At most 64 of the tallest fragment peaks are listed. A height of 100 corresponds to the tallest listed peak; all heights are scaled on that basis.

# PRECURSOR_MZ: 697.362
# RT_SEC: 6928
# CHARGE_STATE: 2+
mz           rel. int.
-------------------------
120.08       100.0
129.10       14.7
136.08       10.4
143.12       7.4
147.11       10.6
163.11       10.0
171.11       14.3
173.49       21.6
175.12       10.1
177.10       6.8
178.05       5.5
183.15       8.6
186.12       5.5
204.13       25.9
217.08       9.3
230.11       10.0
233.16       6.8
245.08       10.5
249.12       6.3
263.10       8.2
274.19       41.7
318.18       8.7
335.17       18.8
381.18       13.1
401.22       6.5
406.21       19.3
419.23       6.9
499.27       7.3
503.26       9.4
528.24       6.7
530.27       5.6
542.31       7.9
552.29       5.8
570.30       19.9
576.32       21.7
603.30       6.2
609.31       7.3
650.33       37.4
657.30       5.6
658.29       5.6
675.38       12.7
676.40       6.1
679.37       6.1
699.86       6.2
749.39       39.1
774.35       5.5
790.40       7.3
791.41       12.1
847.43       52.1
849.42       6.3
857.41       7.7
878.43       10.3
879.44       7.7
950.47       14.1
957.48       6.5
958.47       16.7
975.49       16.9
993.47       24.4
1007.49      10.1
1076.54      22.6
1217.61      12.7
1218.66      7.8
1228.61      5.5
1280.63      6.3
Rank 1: LGFTQGDVGLAMGK (confidence 99%)
Modifications: none; Molecular formula: C61H100N16O19S; Backbone bonds with an ion: 12 of 13; Neutral mass: 1392.709 Da; Stretches of unproven order: G9-L10
Fragment assignments: immonium F at 120.08; y1-H2O at 129.10; a2 at 143.12; y1 at 147.11; b2 at 171.11; y2-H2O at 186.12; y2 at 204.13; TQ internal at 230.11; FT internal at 249.12; b3 at 318.18; y3 at 335.17; b4-H2O at 401.22; y4 at 406.21; b4 at 419.23; b5-NH3 at 530.27; y6 at 576.32; y12-H2O^2 at 603.30; y7 at 675.38; y8 at 790.40; y9 at 847.43; b9-H2O at 857.41; y10-H2O at 957.48; y10-NH3 at 958.47; y10 at 975.49; y11 at 1076.54; y13 at 1280.63

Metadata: This one is from Mus musculus. Digestion enzyme: trypsin. Acquired on Orbitrap Fusion Lumos with HCD.